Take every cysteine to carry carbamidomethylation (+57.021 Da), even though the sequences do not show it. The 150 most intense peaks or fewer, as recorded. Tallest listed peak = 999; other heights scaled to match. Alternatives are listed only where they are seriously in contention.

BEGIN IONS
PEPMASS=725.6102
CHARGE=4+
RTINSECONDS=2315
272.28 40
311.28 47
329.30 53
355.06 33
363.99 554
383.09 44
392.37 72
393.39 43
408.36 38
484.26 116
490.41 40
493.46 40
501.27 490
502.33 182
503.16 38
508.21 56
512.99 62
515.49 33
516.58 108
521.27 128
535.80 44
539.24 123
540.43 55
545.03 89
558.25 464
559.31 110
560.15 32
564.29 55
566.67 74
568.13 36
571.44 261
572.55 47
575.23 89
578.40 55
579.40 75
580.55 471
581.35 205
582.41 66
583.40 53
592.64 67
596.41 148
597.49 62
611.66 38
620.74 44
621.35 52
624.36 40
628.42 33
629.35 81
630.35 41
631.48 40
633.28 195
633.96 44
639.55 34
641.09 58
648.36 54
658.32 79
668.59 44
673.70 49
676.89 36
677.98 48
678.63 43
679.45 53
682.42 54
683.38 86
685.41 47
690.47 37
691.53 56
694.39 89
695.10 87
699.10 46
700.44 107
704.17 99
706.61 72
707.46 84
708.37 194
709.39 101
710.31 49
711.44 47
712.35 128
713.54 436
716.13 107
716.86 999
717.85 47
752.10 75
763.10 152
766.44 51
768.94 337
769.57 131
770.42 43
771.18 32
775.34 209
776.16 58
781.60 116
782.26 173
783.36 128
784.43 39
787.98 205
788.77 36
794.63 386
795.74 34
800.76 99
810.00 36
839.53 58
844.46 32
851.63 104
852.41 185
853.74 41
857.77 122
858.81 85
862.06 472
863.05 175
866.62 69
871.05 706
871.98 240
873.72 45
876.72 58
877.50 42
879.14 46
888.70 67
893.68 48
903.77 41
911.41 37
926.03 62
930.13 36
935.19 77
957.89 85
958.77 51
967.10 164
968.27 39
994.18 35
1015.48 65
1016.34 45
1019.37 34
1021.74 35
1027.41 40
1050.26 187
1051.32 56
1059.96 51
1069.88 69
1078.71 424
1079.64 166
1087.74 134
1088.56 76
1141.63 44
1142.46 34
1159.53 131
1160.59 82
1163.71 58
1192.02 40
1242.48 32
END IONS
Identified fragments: none
Best candidate: unidentified
Precursor neutral mass: 2898.412 Da

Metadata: Sample species: Rattus norvegicus. The study compares the extracellular matrix proteome of the outer fraction (capsule, subcapsular cells and zona glomerulosa) and the inner fraction (zona fasciculata/reticularis) of the rat adrenal cortex after decellularization. Samples from male and female rats (three pooled samples per sex and fraction, five animals each) were also compared by sex using label-free quantification. The sample: strain: Sprague-Dawley; extract: decellularized extracellular matrix; sex: female. Proteolysis: trypsin. Precursors were fragmented using CID; instrument: LTQ Orbitrap Velos. Low-resolution MS/MS; allow 0.5 m/z on fragment masses.